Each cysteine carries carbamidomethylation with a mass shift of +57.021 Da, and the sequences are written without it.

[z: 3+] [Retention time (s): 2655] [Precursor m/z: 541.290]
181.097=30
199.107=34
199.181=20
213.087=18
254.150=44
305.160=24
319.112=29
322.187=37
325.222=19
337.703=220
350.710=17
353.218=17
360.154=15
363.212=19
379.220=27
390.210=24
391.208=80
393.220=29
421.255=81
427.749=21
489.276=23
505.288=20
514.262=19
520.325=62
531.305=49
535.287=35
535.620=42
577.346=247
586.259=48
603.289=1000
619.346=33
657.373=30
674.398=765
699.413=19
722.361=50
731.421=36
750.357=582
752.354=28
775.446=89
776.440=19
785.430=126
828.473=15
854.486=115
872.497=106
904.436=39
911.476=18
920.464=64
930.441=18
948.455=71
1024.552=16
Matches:
* RSFPDFPTPGVVFR (0.99)
Modifications: none
Molecular formula: C77H112N20O19
Cleavages seen: 9 of 13
Source protein: Adenine phosphoribosyltransferase (APRT, P07741)
Location: 14-27
Organism: Homo sapiens
Peak identities:
181.10	internal-PT-18
199.11	internal-PT
213.09	internal-PD
254.15	internal-PGV
305.16	y2-17
322.19	y2
337.70	y6(2+)
353.22	internal-PGVV
360.15	internal-FPD
363.21	a3
379.22	y7-18(2+)
391.21	b3
421.26	y3
427.75	y8-18(2+)
520.33	y4
535.29	p-18(3+)
535.62	p-18(3+) M+1
577.35	y5
586.26	b5-17
603.29	b5
657.37	y6-17
674.40	y6
722.36	a6
750.36	b6
775.45	y7
854.49	y8-18
872.50	y8
920.46	a8
930.44	b8-18
948.46	b8

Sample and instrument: Sample from Homo sapiens. Conditions of this sample: run type: fraction series; material: cell lysate tryptic digest; method: 2D SCX-RP UHPLC-MS/MS, short gradients; fraction: SCX 100 mM salt step. Peptide fragmentation: HCD.